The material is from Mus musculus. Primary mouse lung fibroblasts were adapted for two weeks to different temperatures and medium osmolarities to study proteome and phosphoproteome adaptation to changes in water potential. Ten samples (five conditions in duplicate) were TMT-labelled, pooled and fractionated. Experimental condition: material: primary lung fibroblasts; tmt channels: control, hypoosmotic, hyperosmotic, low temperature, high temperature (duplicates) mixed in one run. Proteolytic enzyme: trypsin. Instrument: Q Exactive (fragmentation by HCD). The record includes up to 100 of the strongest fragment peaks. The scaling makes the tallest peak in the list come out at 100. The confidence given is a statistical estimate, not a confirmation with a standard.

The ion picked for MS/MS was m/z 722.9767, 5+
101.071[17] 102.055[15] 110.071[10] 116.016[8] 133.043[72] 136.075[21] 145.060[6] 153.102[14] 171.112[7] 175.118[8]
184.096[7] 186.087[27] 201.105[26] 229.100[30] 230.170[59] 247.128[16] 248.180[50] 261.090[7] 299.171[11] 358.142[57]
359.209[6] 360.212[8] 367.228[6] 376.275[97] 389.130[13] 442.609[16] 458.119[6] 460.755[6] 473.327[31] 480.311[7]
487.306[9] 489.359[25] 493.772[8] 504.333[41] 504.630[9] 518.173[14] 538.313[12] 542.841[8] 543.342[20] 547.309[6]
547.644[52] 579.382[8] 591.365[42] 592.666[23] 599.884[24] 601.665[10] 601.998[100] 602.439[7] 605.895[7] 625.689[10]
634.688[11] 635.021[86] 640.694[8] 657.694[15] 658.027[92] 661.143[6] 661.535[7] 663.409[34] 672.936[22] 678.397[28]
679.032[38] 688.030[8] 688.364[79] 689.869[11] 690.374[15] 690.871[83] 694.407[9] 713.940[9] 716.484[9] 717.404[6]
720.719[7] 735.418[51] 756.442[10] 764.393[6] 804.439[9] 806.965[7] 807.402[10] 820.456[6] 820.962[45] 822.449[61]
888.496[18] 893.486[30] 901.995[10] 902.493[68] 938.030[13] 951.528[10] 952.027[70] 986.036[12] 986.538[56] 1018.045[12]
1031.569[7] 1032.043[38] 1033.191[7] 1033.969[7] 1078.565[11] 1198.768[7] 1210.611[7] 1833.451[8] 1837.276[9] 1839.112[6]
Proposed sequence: [TMT6plex]-K[TMT6plex]K[TMT6plex]HEDGEEYVC[Carbamidomethyl]PMELGQASGSSQK[TMT6plex]
Est. probability: 99%
Other contenders: none
Modifications: a TMT 6/10/11-plex tag on the N-terminus, a TMT 6/10/11-plex tag on K1, a TMT 6/10/11-plex tag on K2, carbamidomethylation on C11 and a TMT 6/10/11-plex tag on K24
Calculated mass: 3609.8579 Da
Error: -3.0 ppm
Backbone bonds with an ion: 18 of 23
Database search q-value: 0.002
Source protein: Liprin-beta-1 (Ppfibp1, Q8C8U0)
Location: 875-898
Neutral mass: 3609.847 Da
Stretches of unproven order: K1-E4, G6-E7, G16-Q17
Peak labels:
* 101.07 = imm(Q)
* 102.06 = imm(E)
* 110.07 = imm(H)
* 133.04 = imm(C(cam))
* 136.08 = imm(Y)
* 145.06 = internal SG
* 171.11 = internal LG
* 186.09 = internal GQ
* 201.11 = internal PM-CO
* 229.10 = internal PM
* 230.17 = tag ion
* 261.09 = internal ME
* 299.17 = internal LGQ
* 358.14 = internal PME
* 359.21 = y5-H2O++
* 376.28 = y1+
* 389.13 = internal C[Carbamidomethyl]PM
* 442.61 = b5+++
* 487.31 = y2-NH3+
* 504.33 = y2+
* 504.63 = b7+++
* 518.17 = internal C[Carbamidomethyl]PME
* 547.64 = b8+++
* 591.37 = y3+
* 602.00 = b9+++
* 605.90 = b4++
* 635.02 = b10+++
* 663.41 = b5++
* 678.40 = y4+
* 688.36 = b11+++
* 717.40 = y5-H2O+
* 720.72 = b12+++
* 735.42 = y5+
* 756.44 = b7++
* 764.39 = b13+++
* 804.44 = y6-H2O+
* 807.40 = b14+++
* 820.96 = b8++
* 822.45 = y6+
* 893.49 = y7+
* 902.49 = b9++
* 952.03 = b10++
* 1032.04 = b11++
* 1078.57 = y9+
* 1210.61 = b14++